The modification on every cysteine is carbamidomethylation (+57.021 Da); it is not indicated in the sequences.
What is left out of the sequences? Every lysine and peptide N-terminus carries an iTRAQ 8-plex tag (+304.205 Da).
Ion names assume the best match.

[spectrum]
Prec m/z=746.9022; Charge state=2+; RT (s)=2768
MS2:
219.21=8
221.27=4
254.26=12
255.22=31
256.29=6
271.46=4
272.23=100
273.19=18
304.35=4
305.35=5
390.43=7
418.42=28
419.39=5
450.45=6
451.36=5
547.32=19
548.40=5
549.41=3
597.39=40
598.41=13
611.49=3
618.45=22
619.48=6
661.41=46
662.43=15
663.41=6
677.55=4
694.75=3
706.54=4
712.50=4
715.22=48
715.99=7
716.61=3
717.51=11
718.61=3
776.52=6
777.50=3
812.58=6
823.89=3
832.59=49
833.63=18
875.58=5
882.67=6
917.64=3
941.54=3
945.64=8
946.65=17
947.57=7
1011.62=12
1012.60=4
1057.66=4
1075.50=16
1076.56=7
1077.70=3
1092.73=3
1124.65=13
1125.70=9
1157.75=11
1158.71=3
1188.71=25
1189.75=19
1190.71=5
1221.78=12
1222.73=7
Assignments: 272.23 [y2], 661.41 [y5], 776.52 [y6], 875.58 [y7], 946.65 [y8], 1075.50 [y9], 418.42 [b1], 547.32 [b2], 618.45 [b3], 717.51 [b4], 832.59 [b5], 945.64 [b6], 1092.73 [b7], 1221.78 [b8], 254.26 [y2-H2O], 255.22 [y2-NH3], 1057.66 [y9-H2O], 390.43 [a1], 917.64 [a6], 419.39 [b1+i], 619.48 [b3+i], 662.43 [y5+i], 718.61 [b4+i], 777.50 [y6+i], 833.63 [b5+i], 947.57 [y8+i], 1076.56 [y9+i], 1222.73 [b8+i]
Putative peptide: LEAVDLM(ox)EPR
Chance of being right: 99%
PTMs: oxidation on M7; Elemental formula: C57[13C]7H109N16[15N]O21S; Precursor error: -0.8 ppm; Matched intensity: 59%; Bonds covered: 8 of 9; Observed mass: 1491.790 Da; Order not shown by the fragments: P9-R10

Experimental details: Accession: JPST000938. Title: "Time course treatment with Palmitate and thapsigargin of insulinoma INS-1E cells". The sample was sourced from Rattus rattus. Sample details: material: INS-1E insulinoma cells; strain: INS-1E. The digestion used trypsin. Fragmentation was carried out by CID, with LTQ Orbitrap Velos as the instrument. Low-resolution MS/MS; allow 0.5 m/z on fragment masses.